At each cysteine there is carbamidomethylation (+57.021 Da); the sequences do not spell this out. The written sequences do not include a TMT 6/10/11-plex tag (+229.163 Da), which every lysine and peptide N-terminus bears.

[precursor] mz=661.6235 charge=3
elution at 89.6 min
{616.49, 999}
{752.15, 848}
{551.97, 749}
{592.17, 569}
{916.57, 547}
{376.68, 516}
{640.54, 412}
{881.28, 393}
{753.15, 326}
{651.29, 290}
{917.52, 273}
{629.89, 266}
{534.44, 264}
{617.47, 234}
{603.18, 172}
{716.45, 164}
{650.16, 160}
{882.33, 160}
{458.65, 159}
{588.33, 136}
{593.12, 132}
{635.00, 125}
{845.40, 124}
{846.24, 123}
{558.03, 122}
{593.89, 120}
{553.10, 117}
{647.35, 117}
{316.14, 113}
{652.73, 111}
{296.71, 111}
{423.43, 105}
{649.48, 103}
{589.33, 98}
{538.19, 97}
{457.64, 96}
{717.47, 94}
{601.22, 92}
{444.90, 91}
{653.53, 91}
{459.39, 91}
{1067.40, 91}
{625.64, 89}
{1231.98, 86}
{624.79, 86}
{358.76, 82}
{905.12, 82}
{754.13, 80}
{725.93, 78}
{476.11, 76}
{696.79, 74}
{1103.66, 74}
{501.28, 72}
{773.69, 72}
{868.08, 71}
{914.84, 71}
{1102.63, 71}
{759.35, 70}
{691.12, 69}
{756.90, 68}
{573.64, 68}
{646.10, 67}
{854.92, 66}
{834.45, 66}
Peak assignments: 592.17 (y4); 296.71 (y4 2+); 752.15 (y5); 376.68 (y5 2+); 881.28 (y6); 1067.40 (y7); 534.44 (y7 2+); 716.45 (b4); 845.40 (b5); 916.57 (b6); 458.65 (b6 2+); 1102.63 (b7); 551.97 (b7 2+); 616.49 (b8 2+); 905.12 (b12 2+); 501.28 (b2-NH3); 593.12 (y4 13C); 717.47 (b4 13C); 753.15 (y5 13C); 882.33 (y6 13C); 917.52 (b6 13C)
Possible peptides:
1. CQVVEAWECPCCR - 0.99
Modifications: only the fixed ones
Molecular formula: C78[13C]4H128N23[15N]O25S4
Intensity explained: 58%
Cleavages seen: 7 of 12
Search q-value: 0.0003
Taxon: Paratrimastix pyriformis
Observed mass: 1981.849 Da
Order not fixed by the main ion series: C1-V4, P10-C12

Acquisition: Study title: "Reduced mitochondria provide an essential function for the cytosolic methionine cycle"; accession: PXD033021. The origin of the sample is Paratrimastix pyriformis. Sample conditions: material: cells; tmt channels: differential centrifugation subcellular fractions (LOPIT). The protein sample was treated with trypsin for digestion. Acquisition details: instrument Orbitrap Fusion, fragmentation CID. Fragment masses are of low resolution, good to about 0.5 m/z.